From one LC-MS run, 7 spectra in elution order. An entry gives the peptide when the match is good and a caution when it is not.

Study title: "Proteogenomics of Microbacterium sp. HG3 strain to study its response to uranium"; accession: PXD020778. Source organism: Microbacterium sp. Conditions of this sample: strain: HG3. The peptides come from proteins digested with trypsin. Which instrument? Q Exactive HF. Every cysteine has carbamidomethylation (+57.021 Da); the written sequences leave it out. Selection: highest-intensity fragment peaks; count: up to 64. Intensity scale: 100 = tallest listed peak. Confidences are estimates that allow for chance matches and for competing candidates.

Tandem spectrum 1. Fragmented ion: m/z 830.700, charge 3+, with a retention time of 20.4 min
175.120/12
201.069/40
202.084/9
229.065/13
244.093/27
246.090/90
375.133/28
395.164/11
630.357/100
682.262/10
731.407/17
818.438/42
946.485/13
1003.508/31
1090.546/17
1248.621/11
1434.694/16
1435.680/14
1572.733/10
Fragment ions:
175.120: y1
202.084: internal-SGG
229.065: b2-NH3
244.093: internal-NE
246.090: b2
375.133: b3
630.357: y6
731.407: y7
818.438: y8
946.485: y10
1003.508: y11
1090.546: y12
1248.621: y14
1434.694: y16
Putative IDs:
- MNESEADAAHGESASGGASTPTGLSR (highly likely)
Matched intensity: 83%
Cleavages seen: 11 of 25
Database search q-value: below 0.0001
Neutral mass: 2489.078 Da

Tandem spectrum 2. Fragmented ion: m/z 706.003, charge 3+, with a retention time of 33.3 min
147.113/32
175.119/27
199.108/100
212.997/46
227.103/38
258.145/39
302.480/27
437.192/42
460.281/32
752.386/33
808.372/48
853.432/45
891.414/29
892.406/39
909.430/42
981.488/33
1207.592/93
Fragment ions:
147.113: y1
199.108: internal-TP
227.103: internal-PE
258.145: y2-H2O
437.192: b4
460.281: y4
752.386: y6
808.372: b8
853.432: y7
891.414: b9-H2O
892.406: b9-NH3
909.430: b9
981.488: y8
1207.592: y10
Putative IDs:
- GNQHVNSATPEQTYEALEK (highly likely)
Matched intensity: 86%
Cleavages seen: 8 of 18
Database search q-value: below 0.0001
Neutral mass: 2114.987 Da

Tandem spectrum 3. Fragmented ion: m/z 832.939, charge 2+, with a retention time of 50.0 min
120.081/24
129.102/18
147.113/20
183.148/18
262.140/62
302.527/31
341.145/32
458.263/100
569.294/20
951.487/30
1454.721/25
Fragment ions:
120.081: imm. F
129.102: y1-H2O
147.113: y1
183.148: a2
262.140: y2
341.145: internal-PGGE
458.263: y4
569.294: y5-NH3
951.487: y8
1454.721: y13
Putative IDs:
- LPGGEFIEVHQPVDK (highly likely)
Matched intensity: 92%
Cleavages seen: 5 of 14
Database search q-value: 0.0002
Neutral mass: 1663.863 Da

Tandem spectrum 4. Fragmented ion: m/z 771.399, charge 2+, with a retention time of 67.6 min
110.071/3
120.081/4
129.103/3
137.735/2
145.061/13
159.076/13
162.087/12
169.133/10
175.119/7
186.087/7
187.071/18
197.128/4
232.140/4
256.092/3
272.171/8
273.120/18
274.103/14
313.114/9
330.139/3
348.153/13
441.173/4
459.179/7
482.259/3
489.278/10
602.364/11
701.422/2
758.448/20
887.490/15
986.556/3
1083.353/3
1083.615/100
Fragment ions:
145.061: internal-SG
159.076: a2
169.133: internal-PV-CO
175.119: y1
186.087: internal-GQ
187.071: b2
197.128: internal-PV
232.140: y2
256.092: b3-H2O
273.120: internal-SGQ
274.103: b3
313.114: b4-H2O
441.173: b5-H2O
459.179: b5
482.259: internal-PVEGV
489.278: y5
602.364: y6
701.422: y7
758.448: y8
887.490: y9
986.556: y10
1083.615: y11
Putative IDs:
- DASGQPVEGVIGSIGR (highly likely)
Matched intensity: 85%
Cleavages seen: 11 of 15
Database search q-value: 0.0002
Neutral mass: 1540.783 Da

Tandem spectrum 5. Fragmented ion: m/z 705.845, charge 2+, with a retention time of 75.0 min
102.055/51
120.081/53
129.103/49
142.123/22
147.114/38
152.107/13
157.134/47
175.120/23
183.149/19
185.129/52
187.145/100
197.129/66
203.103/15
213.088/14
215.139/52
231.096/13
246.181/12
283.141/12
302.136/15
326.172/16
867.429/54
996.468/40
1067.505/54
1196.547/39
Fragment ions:
102.055: imm. E
120.081: imm. F
129.103: y1-H2O
147.114: y1
187.145: a2
197.129: b2-H2O
203.103: internal-TE-CO
213.088: internal-TE-H2O
215.139: b2
231.096: internal-TE
246.181: y2
302.136: internal-TEA
326.172: b3-H2O
867.429: y7
996.468: y8
1067.505: y9
1196.547: y10
Putative IDs:
- LTEAEFDDLMVK (almost certain)
Matched intensity: 78%
Cleavages seen: 6 of 11
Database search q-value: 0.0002
Neutral mass: 1409.675 Da

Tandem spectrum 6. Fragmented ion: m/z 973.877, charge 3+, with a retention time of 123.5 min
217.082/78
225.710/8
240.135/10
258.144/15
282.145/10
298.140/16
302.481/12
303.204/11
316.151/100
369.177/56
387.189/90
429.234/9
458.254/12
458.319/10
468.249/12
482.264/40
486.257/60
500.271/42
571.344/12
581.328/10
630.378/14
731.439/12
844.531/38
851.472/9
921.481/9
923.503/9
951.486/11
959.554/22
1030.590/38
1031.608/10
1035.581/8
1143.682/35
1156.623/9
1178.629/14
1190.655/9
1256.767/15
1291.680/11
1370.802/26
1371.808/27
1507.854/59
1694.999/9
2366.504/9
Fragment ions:
240.135: internal-VSA-H2O
258.144: internal-VSA
298.140: b3-H2O
316.151: b3
369.177: b4-H2O
387.189: b4
468.249: b5-H2O
486.257: b5
500.271: internal-PTTSI
581.328: b6-H2O
731.439: y7
844.531: y8
959.554: y9
1030.590: y10
1143.682: y11
1256.767: y12
1370.802: y13
1371.808: y13 iso1
1507.854: y14
Putative IDs:
- EVSAVLPTTSIQSVHNILADLTTAGLIR (more likely than not)
- AVSEVLPTTSIQSVHNILADLTTAGLIR (less likely)
More than one peptide fits the precursor and some of the fragments.
Neutral mass: 2918.609 Da

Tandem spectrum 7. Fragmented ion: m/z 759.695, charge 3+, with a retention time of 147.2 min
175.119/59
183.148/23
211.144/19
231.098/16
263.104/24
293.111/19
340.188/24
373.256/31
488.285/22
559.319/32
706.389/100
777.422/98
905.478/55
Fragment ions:
175.119: y1
183.148: internal-PL-CO
211.144: internal-PL
231.098: internal-ET
263.104: b2
293.111: internal-YE
340.188: internal-PLE
373.256: y3
488.285: y4
559.319: y5
706.389: y6
777.422: y7
905.478: y8
Putative IDs:
- FDYETPLEETFQAFADVVR (highly likely)
Matched intensity: 100%
Cleavages seen: 8 of 18
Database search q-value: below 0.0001
Neutral mass: 2276.063 Da